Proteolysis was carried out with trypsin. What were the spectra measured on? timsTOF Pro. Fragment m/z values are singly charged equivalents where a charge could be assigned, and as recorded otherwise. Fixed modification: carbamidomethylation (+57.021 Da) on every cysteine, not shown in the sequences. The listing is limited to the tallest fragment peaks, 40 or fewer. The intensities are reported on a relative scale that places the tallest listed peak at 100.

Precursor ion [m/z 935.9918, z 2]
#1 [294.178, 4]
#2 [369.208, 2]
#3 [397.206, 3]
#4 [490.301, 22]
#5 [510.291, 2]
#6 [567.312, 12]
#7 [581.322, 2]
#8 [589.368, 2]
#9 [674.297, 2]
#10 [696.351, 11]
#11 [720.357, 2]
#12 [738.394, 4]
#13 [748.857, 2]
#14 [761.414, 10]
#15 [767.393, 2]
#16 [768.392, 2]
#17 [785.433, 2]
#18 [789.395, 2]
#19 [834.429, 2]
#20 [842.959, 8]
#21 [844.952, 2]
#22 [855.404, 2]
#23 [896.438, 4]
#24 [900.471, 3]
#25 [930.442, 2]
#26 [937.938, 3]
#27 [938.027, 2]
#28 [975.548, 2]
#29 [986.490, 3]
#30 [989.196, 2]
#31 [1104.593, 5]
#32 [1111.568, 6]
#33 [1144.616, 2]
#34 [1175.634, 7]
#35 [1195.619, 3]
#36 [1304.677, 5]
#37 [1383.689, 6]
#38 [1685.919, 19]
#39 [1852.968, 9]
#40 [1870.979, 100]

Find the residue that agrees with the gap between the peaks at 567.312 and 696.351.
The separation is 129.039, consistent with glutamate (E) at residue mass 129.043.

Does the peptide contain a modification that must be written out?
Yes, it is modified: hydroxyisobutyrylation on K10.

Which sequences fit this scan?
ADPLGLEAEK[+86.0368]DGVPVFK
Certainty: 90%

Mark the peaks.
294.18  y2
490.30  y4
589.37  y5
761.41  y7
975.55  y8
1104.59  y9
1175.63  y10
1304.68  y11
842.96  y15²⁺
900.47  y16²⁺
397.21  b4
567.31  b6
696.35  b7
767.39  b8
896.44  b9
789.40  b15²⁺
785.43  y14-H2O²⁺
1870.98  prec
510.29  int(PLGLE)